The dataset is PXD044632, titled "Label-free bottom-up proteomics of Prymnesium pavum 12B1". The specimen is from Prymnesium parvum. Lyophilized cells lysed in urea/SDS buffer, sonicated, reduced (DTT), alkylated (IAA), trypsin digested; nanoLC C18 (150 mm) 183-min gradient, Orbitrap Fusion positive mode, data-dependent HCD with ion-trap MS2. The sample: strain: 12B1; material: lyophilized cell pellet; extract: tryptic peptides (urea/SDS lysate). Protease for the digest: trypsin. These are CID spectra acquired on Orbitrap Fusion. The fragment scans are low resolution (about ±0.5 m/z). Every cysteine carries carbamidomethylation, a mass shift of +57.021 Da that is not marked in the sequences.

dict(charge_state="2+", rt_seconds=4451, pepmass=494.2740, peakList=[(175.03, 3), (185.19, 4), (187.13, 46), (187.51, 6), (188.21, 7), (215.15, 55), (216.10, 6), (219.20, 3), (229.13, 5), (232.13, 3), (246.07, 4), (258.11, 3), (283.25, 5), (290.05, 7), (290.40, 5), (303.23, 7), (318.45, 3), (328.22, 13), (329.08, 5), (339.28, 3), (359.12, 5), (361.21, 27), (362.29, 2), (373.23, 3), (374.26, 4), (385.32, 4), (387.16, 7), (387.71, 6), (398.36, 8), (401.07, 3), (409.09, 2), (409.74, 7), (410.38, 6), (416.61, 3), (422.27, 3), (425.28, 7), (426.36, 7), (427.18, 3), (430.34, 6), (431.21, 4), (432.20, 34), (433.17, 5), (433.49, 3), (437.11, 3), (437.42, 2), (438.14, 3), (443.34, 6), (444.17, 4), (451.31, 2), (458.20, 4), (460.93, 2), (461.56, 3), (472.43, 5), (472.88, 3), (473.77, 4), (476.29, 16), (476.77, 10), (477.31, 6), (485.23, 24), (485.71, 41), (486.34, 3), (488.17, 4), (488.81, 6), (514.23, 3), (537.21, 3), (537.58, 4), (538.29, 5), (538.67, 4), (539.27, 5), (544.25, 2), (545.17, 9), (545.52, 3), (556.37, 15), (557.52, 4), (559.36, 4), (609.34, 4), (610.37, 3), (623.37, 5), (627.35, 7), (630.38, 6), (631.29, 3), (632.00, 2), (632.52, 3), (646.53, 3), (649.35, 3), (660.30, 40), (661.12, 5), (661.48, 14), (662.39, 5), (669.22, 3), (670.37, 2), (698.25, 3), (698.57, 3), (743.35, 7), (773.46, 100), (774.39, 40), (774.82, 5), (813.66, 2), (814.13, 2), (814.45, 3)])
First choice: TLIDLAADR [0.99]
Modified residues: none | Chemical formula: C42H74N12O15 | Monoisotopic mass: 986.5397 Da | Backbone bonds with an ion: 7 of 8 | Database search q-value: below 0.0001 | Protein: Ribonucleoside-diphosphate reductase (AB1Y20_016621, A0AB34IDI0) | Protein positions: 710-718 | Neutral mass: 986.533 Da | Order not shown by the fragments: T1-L2
Annotation: 175.03 = y1, 187.13 = a2, 215.15 = b2, 290.05 = y2, 328.22 = b3, 361.21 = y3, 362.29 = y3 13C, 432.20 = y4, 433.17 = y4 13C, 485.71 = p-H2O(2+), 538.29 = b5-H2O, 545.17 = y5, 556.37 = b5, 557.52 = b5 13C, 609.34 = b6-H2O, 627.35 = b6, 660.30 = y6, 661.12 = y6 13C, 773.46 = y7, 774.39 = y7 13C